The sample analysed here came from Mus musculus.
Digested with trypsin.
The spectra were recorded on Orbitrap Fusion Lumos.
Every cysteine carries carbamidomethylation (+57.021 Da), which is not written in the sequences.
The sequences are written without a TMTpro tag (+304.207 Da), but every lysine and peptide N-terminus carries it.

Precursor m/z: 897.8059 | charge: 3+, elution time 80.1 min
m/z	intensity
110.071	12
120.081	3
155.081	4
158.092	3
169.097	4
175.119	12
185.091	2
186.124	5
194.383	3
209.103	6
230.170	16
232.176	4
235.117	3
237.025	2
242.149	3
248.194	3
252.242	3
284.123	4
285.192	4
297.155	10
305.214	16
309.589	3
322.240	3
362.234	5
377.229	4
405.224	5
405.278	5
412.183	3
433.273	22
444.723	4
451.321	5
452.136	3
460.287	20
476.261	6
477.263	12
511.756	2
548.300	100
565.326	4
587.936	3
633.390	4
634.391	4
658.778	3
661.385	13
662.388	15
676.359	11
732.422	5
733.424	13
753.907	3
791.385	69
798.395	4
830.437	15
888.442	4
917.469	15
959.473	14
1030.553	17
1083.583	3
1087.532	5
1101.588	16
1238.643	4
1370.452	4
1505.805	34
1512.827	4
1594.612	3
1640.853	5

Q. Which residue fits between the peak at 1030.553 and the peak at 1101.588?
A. The gap comes to 71.035. The residue that fits is alanine (A), residue mass 71.037.

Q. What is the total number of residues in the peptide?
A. Residue count: 24.

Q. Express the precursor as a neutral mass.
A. 2690.396 Da, obtained as 3 × (m/z − 1.00728).

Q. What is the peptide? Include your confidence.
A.
  GDAQDPAQVPGLHALSPASDATLR 0.99

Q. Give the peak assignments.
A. 175.119 y1 +R, 460.287 y4 +ATL, 830.437 y8, 917.469 y9 +S, 1030.553 y10 +L, 1101.588 y11 +A, 1238.643 y12 +H, 1505.805 y15 +PGL, 362.234 b1 +G, 477.263 b2 +D, 548.300 b3 +A, 676.359 b4 +Q, 791.385 b5 +D, 888.442 b6 +P, 959.473 b7 +A, 1087.532 b8 +Q, 158.092 y1-NH3, 186.124 y3-H2O^2, 1083.583 y11-H2O, 155.081 int PG, 169.097 int PA, 185.091 int SP, 209.103 int HA, 284.123 int DPA, 297.155 int PAQ, 405.224 int PGLH, 412.183 int AQDP, 476.261 int PGLHA, 110.071 imm(H), 305.214 tag ion

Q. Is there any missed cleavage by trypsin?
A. There are none.

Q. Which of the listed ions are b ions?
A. b1, b2, b3, b4, b5, b6, b7 and b8.

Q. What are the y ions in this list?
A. y1, y4, y8, y9, y10, y11, y12 and y15.

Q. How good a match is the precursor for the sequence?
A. That is an error of +0.4 ppm, since the calculated m/z is 897.8056.